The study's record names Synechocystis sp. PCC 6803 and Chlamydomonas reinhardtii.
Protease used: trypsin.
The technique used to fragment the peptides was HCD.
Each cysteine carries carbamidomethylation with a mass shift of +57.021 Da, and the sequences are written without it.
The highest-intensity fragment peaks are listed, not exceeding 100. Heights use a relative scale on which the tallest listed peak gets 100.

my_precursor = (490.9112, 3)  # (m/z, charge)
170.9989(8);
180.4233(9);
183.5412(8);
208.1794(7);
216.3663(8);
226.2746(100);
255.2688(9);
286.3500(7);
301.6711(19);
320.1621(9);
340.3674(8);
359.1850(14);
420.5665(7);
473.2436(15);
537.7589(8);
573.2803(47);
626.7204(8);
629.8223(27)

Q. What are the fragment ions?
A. 301.67 y5²⁺, 359.19 y6²⁺, 473.24 y8²⁺, 537.76 y9²⁺, 573.28 y10²⁺, 629.82 y11²⁺

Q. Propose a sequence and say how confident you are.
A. DPLAEIDDGDRVR
P(correct): 99%

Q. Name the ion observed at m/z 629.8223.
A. The ion at m/z 629.8223 is y11²⁺, corresponding to the last 11 residues (LAEIDDGDRVR), charge 2+.

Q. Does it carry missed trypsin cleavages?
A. 1; cleavage was missed after R11.